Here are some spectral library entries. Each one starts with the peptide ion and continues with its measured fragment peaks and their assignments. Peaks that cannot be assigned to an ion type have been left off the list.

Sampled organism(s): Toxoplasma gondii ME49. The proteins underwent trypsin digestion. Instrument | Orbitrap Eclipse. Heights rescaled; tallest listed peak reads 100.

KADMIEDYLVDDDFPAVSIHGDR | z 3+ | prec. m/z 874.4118
110.0709 (int. 4) = immonium H
120.0804 (int. 30) = immonium F
136.0752 (int. 11) = immonium Y
141.1014 (int. 4) = int(PA-CO)
169.0965 (int. 10) = int(PA)
175.1197 (int. 13) = y1
213.1589 (int. 6) = int(LV)
282.1820 (int. 10) = int(VSI-H2O)
300.1925 (int. 7) = int(VSI)
346.0870 (int. 7) = int(DDD)
347.1655 (int. 9) = y3
476.2546 (int. 30) = y9^2
484.2286 (int. 19) = y4
597.3121 (int. 6) = y5
684.3448 (int. 34) = y6
783.4139 (int. 20) = y7
803.3610 (int. 14) = b7
854.4520 (int. 19) = y8
934.4817 (int. 8) = y9-NH3
951.5016 (int. 100) = y9
966.4261 (int. 21) = b8
1079.5076 (int. 33) = b9
1098.5759 (int. 10) = y10
1178.5690 (int. 15) = b10
1443.6661 (int. 16) = y13
1523.6470 (int. 17) = b13
1670.7091 (int. 7) = b14
Reliability: 99%

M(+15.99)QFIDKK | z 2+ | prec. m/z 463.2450
84.0441 (int. 10) = immonium Q-NH3
84.0805 (int. 49) = immonium K-NH3
86.0960 (int. 25) = immonium L/I
101.0707 (int. 13) = immonium Q
120.0808 (int. 19) = immonium F
129.1019 (int. 100) = y1-H2O
130.0856 (int. 17) = y1-NH3
147.1125 (int. 25) = y1
212.1028 (int. 9) = b2-CH4SO
275.2081 (int. 44) = y2
276.1014 (int. 22) = b2
359.1712 (int. 8) = b3-CH4SO
381.2156 (int. 9) = y6-NH3^2
390.2347 (int. 10) = y3
423.1698 (int. 17) = b3
431.2463 (int. 16) = precursor-CH4SO^2
503.3202 (int. 16) = y4
587.2861 (int. 7) = b5-CH4SO
650.3863 (int. 45) = y5
651.2780 (int. 10) = b5
761.4185 (int. 13) = y6-NH3
Reliability: 99%

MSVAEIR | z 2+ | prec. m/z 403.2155
72.0806 (int. 26) = immonium V
84.0443 (int. 6) = immonium E-H2O
86.0963 (int. 57) = immonium L/I
102.0551 (int. 4) = immonium E
104.0526 (int. 66) = immonium M
112.0865 (int. 4) = immonium R-NH3
143.1175 (int. 4) = int(VA-CO)
158.0926 (int. 8) = y1-NH3
159.1126 (int. 9) = int(SV-CO)
171.1129 (int. 5) = int(VA)
173.0923 (int. 3) = int(AE-CO)
175.1190 (int. 40) = y1
187.1078 (int. 5) = int(SV)
191.0850 (int. 24) = a2
201.0690 (int. 8) = b2-H2O
201.0874 (int. 7) = int(AE)
219.0801 (int. 14) = b2
258.1455 (int. 3) = int(SVA)
271.1765 (int. 11) = y2-NH3
288.2035 (int. 45) = y2
300.1398 (int. 4) = b3-H2O
387.1879 (int. 5) = int(SVAE)
399.2358 (int. 3) = y3-H2O
417.2462 (int. 10) = y3
471.2582 (int. 5) = y4-NH3
488.2836 (int. 57) = y4
587.3515 (int. 53) = y5
656.3717 (int. 5) = y6-H2O
674.3836 (int. 100) = y6
Reliability: 99%

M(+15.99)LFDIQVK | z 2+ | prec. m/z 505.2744
84.0442 (int. 10) = immonium Q-NH3
84.0806 (int. 15) = immonium K-NH3
86.0963 (int. 44) = immonium L/I
101.0709 (int. 8) = immonium Q
120.0807 (int. 45) = immonium F
129.1019 (int. 25) = y1-H2O
130.0860 (int. 15) = y1-NH3
147.1128 (int. 27) = y1
197.1283 (int. 4) = b2-CH4SO
201.1234 (int. 10) = int(DI-CO)
228.1348 (int. 4) = int(QV)
229.1196 (int. 6) = int(DI)
233.1320 (int. 100) = a2
242.1502 (int. 11) = int(IQ)
246.1815 (int. 20) = y2
261.1273 (int. 20) = b2
263.1021 (int. 7) = int(FD)
344.1969 (int. 6) = b3-CH4SO
356.2305 (int. 9) = y3-H2O
357.1756 (int. 11) = int(DIQ)
357.2149 (int. 11) = y3-NH3
374.2404 (int. 15) = y3
376.1878 (int. 11) = int(LFD)
408.1966 (int. 12) = b3
456.2446 (int. 6) = int(DIQV)
459.2252 (int. 4) = b4-CH4SO
473.2741 (int. 44) = precursor-CH4SO^2
487.3250 (int. 31) = y4
523.2249 (int. 7) = b4
572.3082 (int. 7) = b5-CH4SO
602.3511 (int. 45) = y5
749.4186 (int. 90) = y6
862.4991 (int. 19) = y7
Reliability: 99%

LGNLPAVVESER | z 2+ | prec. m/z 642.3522
141.1013 (int. 3) = int(PA-CO)
169.0967 (int. 5) = int(PA)
171.1123 (int. 4) = b2
175.1183 (int. 6) = y1
257.1597 (int. 3) = a3
285.1555 (int. 33) = b3
370.2454 (int. 10) = a4
391.1952 (int. 4) = y3
398.2366 (int. 4) = b4
443.7360 (int. 7) = y8^2
500.2784 (int. 2) = y9^2
520.2448 (int. 2) = y4
619.3051 (int. 8) = y5
718.3727 (int. 5) = y6
789.4100 (int. 8) = y7
886.4630 (int. 100) = y8
999.5554 (int. 3) = y9
1170.6069 (int. 3) = y11
Reliability: 99%

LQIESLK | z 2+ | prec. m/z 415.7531
84.0443 (int. 3) = immonium E-H2O
84.0805 (int. 6) = immonium K-NH3
86.0961 (int. 100) = immonium L/I
101.0706 (int. 4) = immonium Q
102.0543 (int. 2) = immonium E
129.1017 (int. 13) = y1-H2O
130.0857 (int. 9) = y1-NH3
147.1126 (int. 14) = y1
173.1281 (int. 3) = int(SL-CO)
199.0704 (int. 2) = int(ES-H2O)
201.1234 (int. 6) = int(SL)
214.1545 (int. 4) = a2
215.1387 (int. 4) = int(IE-CO)
217.0810 (int. 2) = int(ES)
225.1233 (int. 12) = b2-NH3
242.1501 (int. 16) = b2
243.1340 (int. 7) = int(IE)
260.1963 (int. 8) = y2
312.1563 (int. 7) = int(IES-H2O)
330.1661 (int. 10) = int(IES)
347.2291 (int. 19) = y3
350.2057 (int. 7) = y6-H2O^2
371.1940 (int. 2) = int(QIE)
458.2611 (int. 5) = y4-H2O
476.2725 (int. 14) = y4
589.3552 (int. 34) = y5
699.4039 (int. 5) = y6-H2O
700.3877 (int. 23) = y6-NH3
717.4126 (int. 12) = y6
Reliability: 99%